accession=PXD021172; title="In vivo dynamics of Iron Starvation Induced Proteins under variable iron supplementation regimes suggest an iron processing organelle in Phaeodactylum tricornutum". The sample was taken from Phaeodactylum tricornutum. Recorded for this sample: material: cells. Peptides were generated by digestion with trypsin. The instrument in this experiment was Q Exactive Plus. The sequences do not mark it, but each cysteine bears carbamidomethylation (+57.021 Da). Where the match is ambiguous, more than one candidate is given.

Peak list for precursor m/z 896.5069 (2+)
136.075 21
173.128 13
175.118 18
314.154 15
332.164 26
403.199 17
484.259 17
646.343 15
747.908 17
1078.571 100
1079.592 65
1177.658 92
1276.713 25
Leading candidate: ISMLAVVGYLVTEAGIR
Confidence in the match: 90%
Calculated monoisotopic mass: 1790.9964 Da
Intensity explained: 78%
Backbone bonds with an ion: 6 of 16
From protein: Uncharacterized protein (PTTT1_LOCUS15334, A0A8J9T9Z0)
Location: 31-47
Peak assignments: 136.08 (Imm-Y), 173.13 (a2), 175.12 (y1), 314.15 (b3-H2O), 332.16 (b3), 403.20 (int(SMLA)), 646.34 (y6), 1078.57 (y10), 1177.66 (y11), 1276.71 (y12)